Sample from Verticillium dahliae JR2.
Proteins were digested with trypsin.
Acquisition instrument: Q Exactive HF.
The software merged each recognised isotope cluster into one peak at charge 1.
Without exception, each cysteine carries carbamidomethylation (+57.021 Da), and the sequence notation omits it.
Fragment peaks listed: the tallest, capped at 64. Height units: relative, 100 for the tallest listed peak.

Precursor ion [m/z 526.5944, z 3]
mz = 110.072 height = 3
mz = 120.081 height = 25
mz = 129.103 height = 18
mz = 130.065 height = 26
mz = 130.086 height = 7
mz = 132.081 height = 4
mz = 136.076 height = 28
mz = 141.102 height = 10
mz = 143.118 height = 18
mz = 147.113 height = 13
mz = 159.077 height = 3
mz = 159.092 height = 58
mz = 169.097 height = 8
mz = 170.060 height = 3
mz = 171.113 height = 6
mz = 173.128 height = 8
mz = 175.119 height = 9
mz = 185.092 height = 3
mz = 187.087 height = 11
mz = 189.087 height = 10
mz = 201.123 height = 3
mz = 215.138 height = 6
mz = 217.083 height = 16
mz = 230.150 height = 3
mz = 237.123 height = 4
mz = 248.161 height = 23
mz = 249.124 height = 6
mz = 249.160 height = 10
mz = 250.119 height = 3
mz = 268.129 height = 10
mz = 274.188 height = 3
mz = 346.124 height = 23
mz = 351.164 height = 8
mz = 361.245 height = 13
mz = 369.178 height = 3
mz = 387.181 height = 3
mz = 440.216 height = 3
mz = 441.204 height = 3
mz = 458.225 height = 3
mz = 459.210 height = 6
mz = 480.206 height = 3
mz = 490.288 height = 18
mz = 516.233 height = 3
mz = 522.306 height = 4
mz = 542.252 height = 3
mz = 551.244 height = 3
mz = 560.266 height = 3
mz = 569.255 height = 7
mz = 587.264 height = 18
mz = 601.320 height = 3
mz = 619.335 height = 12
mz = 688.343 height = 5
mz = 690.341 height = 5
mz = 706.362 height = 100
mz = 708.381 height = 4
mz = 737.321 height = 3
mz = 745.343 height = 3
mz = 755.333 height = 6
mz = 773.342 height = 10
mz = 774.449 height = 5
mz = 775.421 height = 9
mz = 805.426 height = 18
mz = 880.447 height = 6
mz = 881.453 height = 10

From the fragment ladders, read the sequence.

Precursor (3+) at m/z 526.5944: neutral mass 1576.761 Da.

y ions read from the C-terminal end; the starting point is water plus a proton (19.018):
y1 147.113: +128.095 = K
y2 248.161: +101.048 = T
y3 361.245: +113.084 = L/I
y4 490.288: +129.043 = E
y5 619.335: +129.047 = E
y6 706.362: +87.027 = S
y7 805.426: +99.064 = V
End of the y ladder to MH+: 772.34 = a gap, not read here

The b ions, taken from the N-terminus, build up from a proton (1.007):
b2 169.097: +168.090 = a gap that could be A + P
b? 458.225: +289.128 = a gap, not read here
b? 587.264: +129.039 = E
b? 773.342: +186.078 = W

Sequence with mass gaps: [168.090][289.128]EWVSEELTK. Read L as L or I.

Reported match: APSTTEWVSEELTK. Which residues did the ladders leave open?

168.090 = AP (calculated 168.090)
289.128 = STT (calculated 289.127)
Peptide mass: 1576.762 Da (calculated).

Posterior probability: 99%
Annotated peaks: y1 (147.113), y2 (248.161), y3 (361.245), y4 (490.288), y5 (619.335), y6 (706.362), y7 (805.426), b2 (169.097), b5 (458.225), b6 (587.264), b7 (773.342), y1-18 (129.103), y1-17 (130.086), y2-18 (230.150), y5-18 (601.320), b5-18 (440.216), b6-18 (569.255), b7-18 (755.333), a2 (141.102), int. PS (185.092), int. ST (189.087), int. LT (215.138), int. SE (217.083), int. SEE (346.124), int. SEEL (459.210), int. PSTTE (516.233), imm W (159.092)